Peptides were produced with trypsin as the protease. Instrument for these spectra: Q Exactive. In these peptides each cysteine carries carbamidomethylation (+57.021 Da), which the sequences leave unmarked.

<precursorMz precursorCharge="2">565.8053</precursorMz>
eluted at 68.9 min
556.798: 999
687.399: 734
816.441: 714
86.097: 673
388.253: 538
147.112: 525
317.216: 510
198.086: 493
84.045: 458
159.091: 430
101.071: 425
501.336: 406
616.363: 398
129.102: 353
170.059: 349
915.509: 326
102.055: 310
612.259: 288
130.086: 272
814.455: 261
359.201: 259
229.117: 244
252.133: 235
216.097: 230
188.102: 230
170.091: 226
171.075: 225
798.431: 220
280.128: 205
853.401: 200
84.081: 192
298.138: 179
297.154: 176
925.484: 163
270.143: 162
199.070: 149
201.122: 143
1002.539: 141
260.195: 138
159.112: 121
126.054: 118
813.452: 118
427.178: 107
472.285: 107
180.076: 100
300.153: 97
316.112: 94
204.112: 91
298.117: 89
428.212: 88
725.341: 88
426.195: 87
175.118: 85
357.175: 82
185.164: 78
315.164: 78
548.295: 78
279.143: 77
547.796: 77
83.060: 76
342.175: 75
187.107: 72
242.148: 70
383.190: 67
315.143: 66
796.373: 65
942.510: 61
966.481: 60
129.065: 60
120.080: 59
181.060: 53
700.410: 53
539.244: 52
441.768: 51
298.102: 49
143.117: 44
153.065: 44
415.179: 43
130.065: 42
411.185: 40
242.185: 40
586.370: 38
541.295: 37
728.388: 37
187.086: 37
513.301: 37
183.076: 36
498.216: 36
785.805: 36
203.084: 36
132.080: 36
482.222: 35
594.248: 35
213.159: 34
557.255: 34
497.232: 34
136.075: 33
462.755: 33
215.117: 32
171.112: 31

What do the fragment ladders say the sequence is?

Charge 2+ and m/z 565.8053 put the neutral mass of the precursor at 1129.596 Da.

The y series is read from the C-terminus and starts from water plus a proton (19.018):
y1 147.112: +128.094 = K
y2 260.195: +113.083 = L/I
y3 317.216: +57.021 = G
y4 388.253: +71.037 = A
y5 501.336: +113.083 = L/I
y6 616.363: +115.027 = D
y7 687.399: +71.036 = A
y8 816.441: +129.042 = E
y9 915.509: +99.068 = V
y10 1002.539: +87.030 = S
Gap from the last y ion to MH+: 128.06 = Q

Stepping through the b ions from the N-terminus, beginning from a proton (1.007):
b2 216.097: +215.090 = a gap that may be N + T, or Q + S (this step gives no order)
b3 315.164: +99.067 = V

Matched peptide: QSVEADIAGLK. Calculated mass: 1129.598 Da. Note that the steps do not separate L from I.

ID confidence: high
Interpreted peaks:
* 84.045 = imm(E-H2O)
* 84.081 = imm(K-NH3)
* 86.097 = imm(L/I)
* 101.071 = a1
* 102.055 = imm(E)
* 129.065 = internal-AG
* 129.102 = y1-H2O
* 130.086 = y1-NH3
* 143.117 = internal-GL-CO
* 147.112 = y1
* 159.112 = internal-SV-CO
* 171.112 = internal-GL
* 187.107 = internal-SV
* 188.102 = a2
* 198.086 = b2-H2O
* 199.070 = b2-NH3
* 201.122 = internal-VE-CO
* 216.097 = b2
* 229.117 = internal-VE
* 242.148 = internal-IAG
* 242.185 = y2-H2O
* 260.195 = y2
* 297.154 = b3-H2O
* 298.102 = internal-EAD-H2O
* 298.138 = b3-NH3
* 300.153 = internal-VEA
* 315.164 = b3
* 316.112 = internal-EAD
* 317.216 = y3
* 357.175 = internal-DIAG
* 388.253 = y4
* 415.179 = internal-VEAD
* 426.195 = b4-H2O
* 427.178 = b4-NH3
* 497.232 = b5-H2O
* 498.216 = b5-NH3
* 501.336 = y5
* 556.798 = precursor-H2O^2
* 612.259 = b6-H2O
* 616.363 = y6
* 687.399 = y7
* 725.341 = b7-H2O
* 796.373 = b8-H2O
* 798.431 = y8-H2O
* 816.441 = y8
* 853.401 = b9-H2O
* 915.509 = y9
* 966.481 = b10-H2O
* 1002.539 = y10